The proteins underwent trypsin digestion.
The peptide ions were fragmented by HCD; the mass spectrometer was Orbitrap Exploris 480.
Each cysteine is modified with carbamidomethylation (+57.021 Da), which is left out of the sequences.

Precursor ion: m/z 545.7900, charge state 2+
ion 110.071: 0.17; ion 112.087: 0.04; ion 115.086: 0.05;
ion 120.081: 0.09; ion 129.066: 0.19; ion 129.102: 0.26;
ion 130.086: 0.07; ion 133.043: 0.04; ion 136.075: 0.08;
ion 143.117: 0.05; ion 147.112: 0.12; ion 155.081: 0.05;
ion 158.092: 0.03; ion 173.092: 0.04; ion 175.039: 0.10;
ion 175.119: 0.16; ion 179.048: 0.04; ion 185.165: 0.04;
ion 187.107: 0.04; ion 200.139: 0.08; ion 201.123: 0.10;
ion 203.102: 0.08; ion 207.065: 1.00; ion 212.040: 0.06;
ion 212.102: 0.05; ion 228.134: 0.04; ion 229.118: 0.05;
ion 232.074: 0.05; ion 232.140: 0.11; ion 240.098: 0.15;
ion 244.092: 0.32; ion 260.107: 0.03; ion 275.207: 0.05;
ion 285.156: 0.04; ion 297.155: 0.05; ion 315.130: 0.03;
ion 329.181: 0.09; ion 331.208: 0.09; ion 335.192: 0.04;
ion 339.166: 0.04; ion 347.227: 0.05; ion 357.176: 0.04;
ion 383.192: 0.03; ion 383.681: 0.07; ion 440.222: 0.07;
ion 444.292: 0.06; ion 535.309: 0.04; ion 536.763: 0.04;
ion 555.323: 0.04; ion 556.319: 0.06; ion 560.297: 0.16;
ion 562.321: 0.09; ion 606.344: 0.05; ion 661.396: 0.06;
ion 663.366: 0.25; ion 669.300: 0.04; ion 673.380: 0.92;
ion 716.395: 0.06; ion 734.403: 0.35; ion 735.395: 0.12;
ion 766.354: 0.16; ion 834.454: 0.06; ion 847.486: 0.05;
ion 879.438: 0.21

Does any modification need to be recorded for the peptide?
The answer is no.

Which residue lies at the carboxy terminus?
Lysine, symbol K.

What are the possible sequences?
AGDLATSQSLK
Match probability: 99%

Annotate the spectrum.
129.066 b2; 129.102 y1-H2O; 130.086 y1-NH3; 147.112 y1; 244.092 b3; 329.181 a4; 339.166 b4-H2O; 347.227 y3; 357.176 b4; 562.321 y5; 663.366 y6; 716.395 y7-H2O; 734.403 y7; 847.486 y8

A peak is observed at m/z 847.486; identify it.
m/z 847.486: y8, the last 8 residues (LATSQSLK), charge 1+.